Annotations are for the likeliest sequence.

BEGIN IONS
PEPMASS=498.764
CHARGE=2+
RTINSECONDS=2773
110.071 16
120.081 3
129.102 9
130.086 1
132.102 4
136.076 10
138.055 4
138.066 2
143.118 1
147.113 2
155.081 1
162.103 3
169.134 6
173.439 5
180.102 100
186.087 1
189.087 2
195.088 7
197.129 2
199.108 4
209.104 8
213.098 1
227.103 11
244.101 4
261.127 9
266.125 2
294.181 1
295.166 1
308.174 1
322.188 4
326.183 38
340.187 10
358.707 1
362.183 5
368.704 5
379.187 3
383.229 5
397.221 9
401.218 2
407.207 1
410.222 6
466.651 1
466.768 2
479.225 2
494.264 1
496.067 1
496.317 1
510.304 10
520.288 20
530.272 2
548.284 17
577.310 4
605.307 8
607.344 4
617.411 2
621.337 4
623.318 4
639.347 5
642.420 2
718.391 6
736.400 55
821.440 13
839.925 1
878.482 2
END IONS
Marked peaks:
mz,ion
132.102,y1
326.183,y3
397.221,y4
510.304,y5
639.347,y6
736.400,y7
368.704,y7 2+
261.127,b2
308.174,y3-H2O
621.337,y6-H2O
718.391,y7-H2O
197.129,b2-CH4SO
294.181,b3-CH4SO
607.344,b6-CH4SO
466.768,precursor-CH4SO 2+
266.125,int. AHG
322.188,int. LAH
340.187,int. PEL
548.284,int. PELAH
605.307,int. PELAHG
110.071,imm. H
Match: IM(ox)PELAHGL
How sure: 99%
Mods: oxidation on M2 | Elemental formula: C44H73N11O13S | Calculated monoisotopic mass: 995.5110 Da | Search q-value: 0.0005 | Order taken from the database: I1-M2, H7-G8

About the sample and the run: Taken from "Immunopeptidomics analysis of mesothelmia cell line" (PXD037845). Taxon: Homo sapiens. Take into account that no protease digestion was applied to these peptides. Mass spectrometer used: Orbitrap Fusion.